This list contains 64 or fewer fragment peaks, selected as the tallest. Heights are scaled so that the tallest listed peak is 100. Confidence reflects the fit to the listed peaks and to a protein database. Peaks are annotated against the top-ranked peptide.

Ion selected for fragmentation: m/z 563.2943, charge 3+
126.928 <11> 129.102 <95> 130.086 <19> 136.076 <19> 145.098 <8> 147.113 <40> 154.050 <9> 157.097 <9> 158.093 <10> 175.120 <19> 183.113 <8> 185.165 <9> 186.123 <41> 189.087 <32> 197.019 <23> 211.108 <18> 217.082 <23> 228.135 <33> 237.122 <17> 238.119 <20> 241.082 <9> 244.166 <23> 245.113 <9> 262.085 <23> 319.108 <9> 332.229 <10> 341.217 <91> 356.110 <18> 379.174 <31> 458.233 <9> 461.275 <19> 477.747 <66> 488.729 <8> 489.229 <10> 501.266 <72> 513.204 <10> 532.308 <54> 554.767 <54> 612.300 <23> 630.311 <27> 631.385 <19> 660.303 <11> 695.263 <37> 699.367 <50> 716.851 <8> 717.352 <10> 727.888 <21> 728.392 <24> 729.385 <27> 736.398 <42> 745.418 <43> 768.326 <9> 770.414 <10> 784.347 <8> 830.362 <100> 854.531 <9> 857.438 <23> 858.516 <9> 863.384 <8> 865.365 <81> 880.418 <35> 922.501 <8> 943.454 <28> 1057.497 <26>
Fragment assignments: y1-18 (129.102) | y1-17 (130.086) | y1 (147.113) | a2 (189.087) | b2 (217.082) | y3 (332.229) | y4 (461.275) | y5 (532.308) | y6 (631.385) | y13-17^2 (699.367) | y14-17^2 (727.888) | y7-17 (728.392) | y14^2 (736.398) | y7 (745.418) | b8 (830.362) | y8 (858.516) | b9 (943.454) | b10 (1057.497)
Best match: SEGEREAAINVAEGKK (0.99)
Mods: none
Molecular formula: C69H118N22O27
Mass error: +4.4 ppm
Intensity explained: 39%
Cleavages seen: 8 of 15
From protein: Stomatin-like protein 2, mitochondrial (STOML2, A0A2B4RTG1)
Location: 210-225
Organism: Stylophora pistillata
Neutral mass: 1686.861 Da

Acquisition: The sample was sourced from Stylophora pistillata. Tissue lysed in 5% SDS buffer with grinding and sonication, reduced (DTT), alkylated (IAA), ethanol-precipitated, digested with trypsin, C18 SPE desalted; label-free LC-MS/MS on Q Exactive HF (P. damicornis) and Orbitrap Fusion Lumos. The sample: material: whole body tissue; treatment: seawater pCO2 ~940 ppm; time: 62 days; medium: seawater at 28 C; method: Q Exactive HF, label-free. Digestion: trypsin. The fragments were produced by HCD.